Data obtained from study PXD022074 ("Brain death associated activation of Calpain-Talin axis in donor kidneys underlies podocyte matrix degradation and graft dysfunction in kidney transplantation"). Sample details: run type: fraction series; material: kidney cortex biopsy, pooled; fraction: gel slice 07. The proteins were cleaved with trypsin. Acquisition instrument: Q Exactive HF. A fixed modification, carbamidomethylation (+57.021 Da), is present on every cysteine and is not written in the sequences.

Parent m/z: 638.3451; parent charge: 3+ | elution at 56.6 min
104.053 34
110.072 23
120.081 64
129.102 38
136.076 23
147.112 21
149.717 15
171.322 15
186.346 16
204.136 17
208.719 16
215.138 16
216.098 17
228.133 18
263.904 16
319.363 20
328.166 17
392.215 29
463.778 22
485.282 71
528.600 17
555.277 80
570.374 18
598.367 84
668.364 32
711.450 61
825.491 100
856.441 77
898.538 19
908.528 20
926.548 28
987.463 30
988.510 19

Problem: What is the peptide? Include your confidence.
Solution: RLNTILNTMSTIYSTGK - very strong, 99%

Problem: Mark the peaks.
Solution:
| m/z | ion |
|---|---|
| 825.49 | b7 |
| 598.37 | b5 |
| 555.28 | y5 |
| 856.44 | y8 |
| 485.28 | b4 |
| 711.45 | b6 |
| 129.10 | y1-H2O |
| 104.05 | immonium M |
| 668.36 | y6 |
| 392.22 | y4 |
| 926.55 | b8 |
| 136.08 | immonium Y |
| 463.78 | b8^2+ |
| 147.11 | y1 |
| 908.53 | b8-H2O |
| 228.13 | int(LN) |
| 570.37 | a5 |
| 216.10 | int(NT) |
| 204.14 | y2 |
| 215.14 | int(TI) |

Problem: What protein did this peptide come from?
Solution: Angiotensin-converting enzyme 2 (ACE2, Q9BYF1), residues 115 to 131.

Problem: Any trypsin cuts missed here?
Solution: The chain stayed uncut after R1, which makes 1.